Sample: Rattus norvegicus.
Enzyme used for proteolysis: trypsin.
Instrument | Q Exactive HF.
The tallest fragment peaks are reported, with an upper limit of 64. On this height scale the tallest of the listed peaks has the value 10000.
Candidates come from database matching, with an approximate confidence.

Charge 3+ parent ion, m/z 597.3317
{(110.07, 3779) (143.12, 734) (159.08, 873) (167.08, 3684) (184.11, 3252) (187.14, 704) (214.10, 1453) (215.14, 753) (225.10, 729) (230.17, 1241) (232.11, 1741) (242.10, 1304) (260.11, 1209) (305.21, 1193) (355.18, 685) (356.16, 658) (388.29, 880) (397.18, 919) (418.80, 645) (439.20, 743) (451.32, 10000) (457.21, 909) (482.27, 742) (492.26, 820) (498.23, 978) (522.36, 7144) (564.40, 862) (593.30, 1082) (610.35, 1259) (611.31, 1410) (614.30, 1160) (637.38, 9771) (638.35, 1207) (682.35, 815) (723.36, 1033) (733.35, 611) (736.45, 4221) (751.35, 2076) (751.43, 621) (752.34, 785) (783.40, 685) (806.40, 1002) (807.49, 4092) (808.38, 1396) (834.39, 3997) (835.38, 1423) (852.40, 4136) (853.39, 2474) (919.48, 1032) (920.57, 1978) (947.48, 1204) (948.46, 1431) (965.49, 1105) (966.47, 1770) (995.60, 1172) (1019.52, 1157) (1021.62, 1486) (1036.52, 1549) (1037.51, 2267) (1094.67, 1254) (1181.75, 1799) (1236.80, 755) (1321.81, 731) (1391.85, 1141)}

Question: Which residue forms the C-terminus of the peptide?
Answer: K = lysine.

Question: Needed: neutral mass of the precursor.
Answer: 1788.973 Da [(m/z − 1.00728) × 3].

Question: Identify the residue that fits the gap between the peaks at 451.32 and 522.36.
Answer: Observed difference: 71.04. Matching residue: alanine (A). Residue mass: 71.04.

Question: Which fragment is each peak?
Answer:
  451.32 y1
  522.36 y2
  637.38 y3
  736.45 y4
  807.49 y5
  920.57 y6
  1021.62 y7
  260.11 b2
  492.26 b9++
  242.10 b2-H2O
  355.18 b3-H2O
  356.16 b3-NH3
  457.21 b4-NH3
  614.30 b6-H2O
  751.35 b7-H2O
  752.34 b7-NH3
  852.40 b8-H2O
  853.39 b8-NH3
  965.49 b9-H2O
  966.47 b9-NH3
  1036.52 b10-H2O
  1037.51 b10-NH3
  232.11 a2
  159.08 int. AS
  187.14 int. LT-CO
  215.14 int. LT
  225.10 int. SH
  397.18 int. TASH
  110.07 H immonium
  305.21 tag ion

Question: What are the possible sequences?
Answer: QMLTASHTLAVDAK[TMTpro]
P(correct): 0.99

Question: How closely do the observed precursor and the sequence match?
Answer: Using the theoretical m/z of 597.3316, one obtains an error of +0.2 ppm.

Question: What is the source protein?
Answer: Protein-tyrosine kinase 2-beta (Ptk2b, P70600), residues 975 to 988.

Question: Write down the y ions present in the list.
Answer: y1, y2, y3, y4, y5, y6 and y7.